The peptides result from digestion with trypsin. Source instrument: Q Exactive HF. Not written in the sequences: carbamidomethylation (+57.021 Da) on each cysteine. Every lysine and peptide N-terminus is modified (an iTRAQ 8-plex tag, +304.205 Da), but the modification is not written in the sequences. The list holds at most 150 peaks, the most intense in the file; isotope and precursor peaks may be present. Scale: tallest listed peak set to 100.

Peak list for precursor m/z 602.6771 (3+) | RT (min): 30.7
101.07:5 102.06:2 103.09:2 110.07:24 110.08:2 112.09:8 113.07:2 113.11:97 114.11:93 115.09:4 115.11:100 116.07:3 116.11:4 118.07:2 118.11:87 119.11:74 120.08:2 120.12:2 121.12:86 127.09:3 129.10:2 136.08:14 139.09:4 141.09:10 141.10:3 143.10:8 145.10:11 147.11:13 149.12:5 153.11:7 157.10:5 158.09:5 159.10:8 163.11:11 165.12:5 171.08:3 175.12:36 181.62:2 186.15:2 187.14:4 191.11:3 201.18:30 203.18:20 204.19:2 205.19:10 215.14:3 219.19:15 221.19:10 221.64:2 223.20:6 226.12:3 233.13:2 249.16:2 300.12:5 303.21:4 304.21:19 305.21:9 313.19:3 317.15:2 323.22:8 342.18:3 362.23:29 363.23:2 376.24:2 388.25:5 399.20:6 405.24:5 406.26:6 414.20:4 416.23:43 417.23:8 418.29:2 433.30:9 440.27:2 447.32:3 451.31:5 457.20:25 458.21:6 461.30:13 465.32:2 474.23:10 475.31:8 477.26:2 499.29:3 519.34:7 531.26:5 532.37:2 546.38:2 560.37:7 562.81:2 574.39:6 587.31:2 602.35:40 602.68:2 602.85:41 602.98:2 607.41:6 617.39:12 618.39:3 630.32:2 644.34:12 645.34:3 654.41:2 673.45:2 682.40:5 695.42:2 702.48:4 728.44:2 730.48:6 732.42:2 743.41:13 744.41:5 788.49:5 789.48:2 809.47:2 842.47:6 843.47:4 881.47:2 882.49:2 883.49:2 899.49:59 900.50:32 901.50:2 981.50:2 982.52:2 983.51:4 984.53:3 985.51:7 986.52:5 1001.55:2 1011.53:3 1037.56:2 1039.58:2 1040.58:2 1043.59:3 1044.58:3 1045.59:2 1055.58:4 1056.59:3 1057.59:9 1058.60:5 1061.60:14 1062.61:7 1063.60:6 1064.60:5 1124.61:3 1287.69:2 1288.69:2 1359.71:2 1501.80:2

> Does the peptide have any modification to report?
No reportable modification.

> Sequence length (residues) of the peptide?
It contains 10 residues.

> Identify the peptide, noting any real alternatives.
TLYISDSDKR (very high)

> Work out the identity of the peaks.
{"112.09": "R-NH3 immonium", "113.11": "tag reporter", "114.11": "tag reporter", "115.11": "tag reporter", "116.11": "tag reporter", "118.11": "tag reporter", "119.11": "tag reporter", "120.12": "tag reporter", "121.12": "tag reporter", "136.08": "Y immonium", "158.09": "y1-NH3", "175.12": "y1", "304.21": "y2 2+", "305.21": "cleaved tag", "405.24": "y4 2+", "406.26": "b1", "519.34": "b2", "562.81": "y7 2+", "602.68": "precursor 3+", "607.41": "y2", "644.34": "y8 2+", "654.41": "a3", "682.40": "b3", "809.47": "y4", "1011.53": "y6", "1124.61": "y7", "1287.69": "y8", "1288.69": "y8 isotope"}

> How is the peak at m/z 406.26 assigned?
m/z 406.26 is due to b1, that is, the first residue (T), charge 1+.

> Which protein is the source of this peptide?
Recombining binding protein suppressor of hairless (RBPJ, A0A452FLR3), residues 140 to 149.

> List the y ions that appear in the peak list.
y1, y2, y4, y6, y7 and y8.

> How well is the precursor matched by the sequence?
theoretical_mz=602.6788; error=-2.7 ppm.